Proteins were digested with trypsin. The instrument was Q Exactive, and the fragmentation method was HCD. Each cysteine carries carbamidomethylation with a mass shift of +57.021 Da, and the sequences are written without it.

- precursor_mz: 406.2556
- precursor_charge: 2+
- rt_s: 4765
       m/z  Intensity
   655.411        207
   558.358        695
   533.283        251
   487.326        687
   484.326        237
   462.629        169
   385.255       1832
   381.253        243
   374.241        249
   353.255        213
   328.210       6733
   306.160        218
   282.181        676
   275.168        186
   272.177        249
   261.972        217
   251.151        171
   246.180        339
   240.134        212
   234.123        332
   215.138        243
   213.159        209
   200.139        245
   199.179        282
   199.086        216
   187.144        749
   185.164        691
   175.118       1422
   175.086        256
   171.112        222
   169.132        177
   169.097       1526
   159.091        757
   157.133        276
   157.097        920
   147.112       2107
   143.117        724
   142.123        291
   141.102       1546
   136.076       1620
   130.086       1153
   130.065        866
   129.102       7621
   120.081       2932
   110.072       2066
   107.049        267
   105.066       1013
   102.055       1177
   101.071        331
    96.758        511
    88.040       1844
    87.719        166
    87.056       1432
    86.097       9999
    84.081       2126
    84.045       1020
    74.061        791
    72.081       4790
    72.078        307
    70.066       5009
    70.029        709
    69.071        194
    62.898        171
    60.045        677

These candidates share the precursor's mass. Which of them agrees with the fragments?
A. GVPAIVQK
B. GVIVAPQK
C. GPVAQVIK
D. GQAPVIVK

A fits best. Count the b and y ions that match: 8 for A, 5 for B, 3 for C and 2 for D.

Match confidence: secure
Identified fragments:
y1: 147.11
y2: 275.17
y3: 374.24
y4: 487.33
y5: 558.36
y6: 655.41
y6^2: 328.21
b2: 157.10
y1-NH3: 130.09
a2: 129.10
int(PA-CO): 141.10
int(PA): 169.10
int(IV-CO): 185.16
int(IV): 213.16
int(PAI): 282.18
immonium P: 70.07
immonium V: 72.08
immonium Q-NH3: 84.05
immonium K-NH3: 84.08
immonium L/I: 86.10
immonium Q: 101.07